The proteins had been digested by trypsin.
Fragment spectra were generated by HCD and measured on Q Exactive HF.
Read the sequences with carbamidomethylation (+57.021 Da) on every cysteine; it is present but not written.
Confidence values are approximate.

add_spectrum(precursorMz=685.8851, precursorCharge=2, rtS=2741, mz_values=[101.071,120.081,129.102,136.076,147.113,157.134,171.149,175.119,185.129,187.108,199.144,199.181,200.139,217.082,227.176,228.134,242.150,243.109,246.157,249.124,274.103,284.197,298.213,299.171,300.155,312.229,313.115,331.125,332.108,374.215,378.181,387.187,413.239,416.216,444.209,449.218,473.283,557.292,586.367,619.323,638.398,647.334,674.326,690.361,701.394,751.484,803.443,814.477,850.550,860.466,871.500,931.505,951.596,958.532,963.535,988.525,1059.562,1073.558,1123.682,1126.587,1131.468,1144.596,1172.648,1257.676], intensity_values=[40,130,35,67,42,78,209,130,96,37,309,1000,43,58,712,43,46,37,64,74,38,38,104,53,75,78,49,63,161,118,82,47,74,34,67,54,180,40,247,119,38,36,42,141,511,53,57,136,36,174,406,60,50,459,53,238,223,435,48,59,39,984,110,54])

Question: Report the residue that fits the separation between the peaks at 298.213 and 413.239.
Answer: Observed difference: 115.026. Matching residue: aspartate (D). Residue mass: 115.027.

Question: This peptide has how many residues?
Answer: Peptide length = 13 residues.

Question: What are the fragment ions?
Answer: y1 +R (175.119); y2 +A (246.157); y3 +Q (374.215); y4 +V (473.283); y5 +I (586.367); y6 +D (701.394); y7 +I (814.477); y8 +G (871.500); y9 +S (958.532); y10 +D (1073.558); y11 +A (1144.596); y12 +L (1257.676); b2 +LL (227.176); b3 +A (298.213); b4 +D (413.239); b6 +SG (557.292); y11-H2O (1126.587); a2 (199.181); int LA-CO (157.134); int LA (185.129); int VQ-CO (200.139); int VQ (228.134); int ADS (274.103); int VQA (299.171); int LAD (300.155); int ADSG (331.125); int LADS (387.187); immonium Q (101.071)

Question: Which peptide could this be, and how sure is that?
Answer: LLADSGIDIVQAR (0.99)

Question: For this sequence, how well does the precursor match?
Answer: The theoretical value, m/z 685.8855, yields a relative error of -0.6 ppm.